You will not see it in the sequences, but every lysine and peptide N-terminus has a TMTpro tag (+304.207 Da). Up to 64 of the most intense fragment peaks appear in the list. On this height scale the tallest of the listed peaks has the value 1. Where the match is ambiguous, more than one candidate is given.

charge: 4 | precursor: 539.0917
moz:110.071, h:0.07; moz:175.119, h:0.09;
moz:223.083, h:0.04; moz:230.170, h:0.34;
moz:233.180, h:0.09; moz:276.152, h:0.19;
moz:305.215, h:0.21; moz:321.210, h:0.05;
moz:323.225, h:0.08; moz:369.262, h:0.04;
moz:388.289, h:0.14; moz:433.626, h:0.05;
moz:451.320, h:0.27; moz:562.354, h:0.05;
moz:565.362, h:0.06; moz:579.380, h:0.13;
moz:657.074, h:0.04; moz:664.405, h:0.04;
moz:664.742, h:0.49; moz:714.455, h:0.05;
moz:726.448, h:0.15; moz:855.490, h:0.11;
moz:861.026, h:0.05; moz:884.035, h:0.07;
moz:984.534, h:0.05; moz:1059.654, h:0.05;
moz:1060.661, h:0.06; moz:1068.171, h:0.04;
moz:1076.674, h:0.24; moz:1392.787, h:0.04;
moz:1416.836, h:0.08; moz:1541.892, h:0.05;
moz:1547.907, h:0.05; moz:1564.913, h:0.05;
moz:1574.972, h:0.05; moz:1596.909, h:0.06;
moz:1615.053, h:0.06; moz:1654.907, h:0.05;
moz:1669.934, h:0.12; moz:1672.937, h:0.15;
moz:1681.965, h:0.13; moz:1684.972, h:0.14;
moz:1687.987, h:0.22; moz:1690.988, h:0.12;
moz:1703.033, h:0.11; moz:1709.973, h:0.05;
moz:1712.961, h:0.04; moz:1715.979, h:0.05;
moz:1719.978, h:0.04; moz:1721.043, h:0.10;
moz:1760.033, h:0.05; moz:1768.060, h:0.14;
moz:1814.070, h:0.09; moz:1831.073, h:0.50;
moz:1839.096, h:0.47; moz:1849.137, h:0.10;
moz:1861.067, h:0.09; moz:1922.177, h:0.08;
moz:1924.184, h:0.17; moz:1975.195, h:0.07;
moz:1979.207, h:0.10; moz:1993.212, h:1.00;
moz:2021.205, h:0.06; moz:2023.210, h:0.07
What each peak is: cleaved tag at 305.215, b1²⁺ at 369.262, b3³⁺ at 433.626, y1 at 451.320, y2-NH3 at 562.354, y2 at 579.380, b4²⁺ at 714.455, y3 at 726.448, y4 at 855.490, y5 at 984.534, y6 at 1416.836, b5 at 1574.972, b6 at 1703.033
Match: KKEEFQK (90%)
Mass error: +0.7 ppm
Share of listed intensity explained: 17%
Bond coverage: 6 of 6
Measured neutral mass: 2152.338 Da

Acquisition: The analysed material came from Mus musculus. The sample: strain: C57BL/6J; genotype: wild type; mixed in run: ages 6, 15, 24 and 30 months. Proteolytic enzyme: trypsin. The instrument in this experiment was Orbitrap Fusion Lumos.